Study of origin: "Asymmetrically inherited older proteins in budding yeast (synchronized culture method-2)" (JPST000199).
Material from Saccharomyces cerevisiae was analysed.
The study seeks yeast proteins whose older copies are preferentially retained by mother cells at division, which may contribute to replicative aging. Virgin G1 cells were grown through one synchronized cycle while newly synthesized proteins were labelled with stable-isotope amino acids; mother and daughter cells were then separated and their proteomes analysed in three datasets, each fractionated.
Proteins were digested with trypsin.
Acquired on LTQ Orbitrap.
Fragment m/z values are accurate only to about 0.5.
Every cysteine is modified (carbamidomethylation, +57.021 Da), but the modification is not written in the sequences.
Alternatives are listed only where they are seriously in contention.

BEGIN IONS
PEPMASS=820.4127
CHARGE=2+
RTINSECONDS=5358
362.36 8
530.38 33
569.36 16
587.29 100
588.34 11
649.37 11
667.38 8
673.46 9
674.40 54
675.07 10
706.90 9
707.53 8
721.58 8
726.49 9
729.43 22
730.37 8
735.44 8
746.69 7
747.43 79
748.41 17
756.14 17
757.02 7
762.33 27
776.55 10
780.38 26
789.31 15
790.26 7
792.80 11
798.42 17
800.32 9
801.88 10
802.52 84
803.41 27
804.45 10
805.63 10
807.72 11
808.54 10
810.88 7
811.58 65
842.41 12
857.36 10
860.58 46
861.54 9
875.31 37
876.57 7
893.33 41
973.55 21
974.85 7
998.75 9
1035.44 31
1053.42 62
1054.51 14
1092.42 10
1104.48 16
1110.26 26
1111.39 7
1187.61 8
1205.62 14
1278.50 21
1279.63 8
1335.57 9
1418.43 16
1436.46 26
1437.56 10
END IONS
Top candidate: GITYTMLLCGPAGTGK
Confidence in the match: high, 99%
Modified residues: only the fixed ones
Formula: C71H118N18O22S2
Monoisotopic mass: 1638.8109 Da
Precursor error: -0.1 ppm
Precursor neutral mass: 1638.811 Da
Residues the ladder does not order: G1-I2, T3-Y4, P11-A12, G15-K16
Peak identities: {"362.36": "y4", "530.38": "y6", "569.36": "y7-H2O", "587.29": "y7", "588.34": "y7 M+1", "649.37": "b6-H2O", "667.38": "b6", "735.44": "y14^2+", "747.43": "y8", "748.41": "y8 M+1", "762.33": "b7-H2O", "780.38": "b7", "811.58": "p-H2O^2+", "842.41": "y9-H2O", "860.58": "y9", "861.54": "y9 M+1", "875.31": "b8-H2O", "893.33": "b8", "973.55": "y10", "1035.44": "b9-H2O", "1053.42": "b9", "1054.51": "b9 M+1", "1092.42": "b10-H2O", "1104.48": "y11", "1187.61": "y12-H2O", "1205.62": "y12", "1278.50": "b12", "1279.63": "b12 M+1", "1335.57": "b13", "1436.46": "b14", "1437.56": "b14 M+1"}